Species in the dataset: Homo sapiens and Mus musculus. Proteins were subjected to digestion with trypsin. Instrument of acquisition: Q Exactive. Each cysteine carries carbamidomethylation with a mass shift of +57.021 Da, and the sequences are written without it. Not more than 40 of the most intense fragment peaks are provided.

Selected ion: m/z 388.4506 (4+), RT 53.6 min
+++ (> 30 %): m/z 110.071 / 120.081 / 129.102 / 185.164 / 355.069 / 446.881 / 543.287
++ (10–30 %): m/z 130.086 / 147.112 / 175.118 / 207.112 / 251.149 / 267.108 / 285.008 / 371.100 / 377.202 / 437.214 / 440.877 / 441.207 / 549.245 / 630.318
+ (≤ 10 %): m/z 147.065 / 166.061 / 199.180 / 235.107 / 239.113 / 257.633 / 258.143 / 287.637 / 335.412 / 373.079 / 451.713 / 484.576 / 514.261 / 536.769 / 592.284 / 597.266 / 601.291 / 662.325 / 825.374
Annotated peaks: y1 +K = 147.112, y3 +TE = 377.202, y4 +H = 514.261, y4^2 = 257.633, y7^2 +HNH = 451.713, y9^2 +GL = 536.769, y10^2 +E = 601.291, y11^3 +H = 446.881, y11^4 = 335.412, y12^3 +L = 484.576, y1-18 = 129.102, y1-17 = 130.086, y2-18 = 258.143, y10-18^2 = 592.284, a2 = 185.164, int(LHEG) = 437.214, imm(H) = 110.071
Peptide candidates:
- VLHEGLHNHHTEK | 99%
Modifications: none
Chemical formula: C67H103N23O20
Calculated monoisotopic mass: 1549.7750 Da
Error: -1.1 ppm
Matched intensity: 47%
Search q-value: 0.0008
Precursor neutral mass: 1549.773 Da
Termini: one end was not made by the enzyme